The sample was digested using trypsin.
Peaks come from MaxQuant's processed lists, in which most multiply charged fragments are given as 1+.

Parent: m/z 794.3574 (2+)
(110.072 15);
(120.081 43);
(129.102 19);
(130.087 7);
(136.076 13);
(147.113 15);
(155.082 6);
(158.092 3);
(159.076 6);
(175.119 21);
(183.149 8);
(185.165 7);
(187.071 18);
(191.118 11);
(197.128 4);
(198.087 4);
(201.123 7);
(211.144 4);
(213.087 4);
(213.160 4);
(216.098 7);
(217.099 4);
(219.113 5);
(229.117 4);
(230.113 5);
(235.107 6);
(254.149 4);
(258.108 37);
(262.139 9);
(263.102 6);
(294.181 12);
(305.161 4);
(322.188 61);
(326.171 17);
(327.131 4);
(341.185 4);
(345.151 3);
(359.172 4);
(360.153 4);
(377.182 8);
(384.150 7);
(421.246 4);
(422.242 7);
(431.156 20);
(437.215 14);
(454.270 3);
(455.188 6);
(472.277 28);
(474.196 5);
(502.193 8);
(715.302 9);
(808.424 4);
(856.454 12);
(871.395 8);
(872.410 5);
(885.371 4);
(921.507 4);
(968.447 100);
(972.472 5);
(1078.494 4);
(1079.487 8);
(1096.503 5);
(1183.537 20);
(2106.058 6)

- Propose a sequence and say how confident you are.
  1. ADAFSQPGVYDDFR: 0.99

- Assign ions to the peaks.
  968.447 = y8+, 322.188 = y2+, 120.081 = imm. F, 258.108 = b3+, 175.119 = y1+, 1183.537 = y10+, 187.071 = b2+, 437.215 = y3+, 136.076 = imm. Y, 191.118 = int. AF-CO, 715.302 = y5+, 871.395 = y7+, 1079.487 = y9-NH3+, 216.098 = int. SQ, 155.082 = int. PG, 235.107 = int. FS, 263.102 = int. DF, 159.076 = a2+, 219.113 = int. AF, 474.196 = b5-H2O+, 230.113 = a3+, 1096.503 = y9+, 198.087 = int. SQ-H2O, 305.161 = y2-NH3+, 1078.494 = y9-H2O+, 254.149 = int. PGV, 217.099 = int. FS-H2O, 158.092 = y1-NH3+

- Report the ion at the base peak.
  m/z 968.447, ion y8+, the last 8 residues (PGVYDDFR), charge 1+.

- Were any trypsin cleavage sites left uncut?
  None present.

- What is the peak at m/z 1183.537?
  The peak at m/z 1183.537 belongs to y10+, i.e. the last 10 residues (SQPGVYDDFR), charge 1+.

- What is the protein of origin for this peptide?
  non-specific protein-tyrosine kinase (SFRICE_008942, A0A2H1VLU4, Spodoptera frugiperda), residues 150 to 163; number of other genes with the same peptide: 1.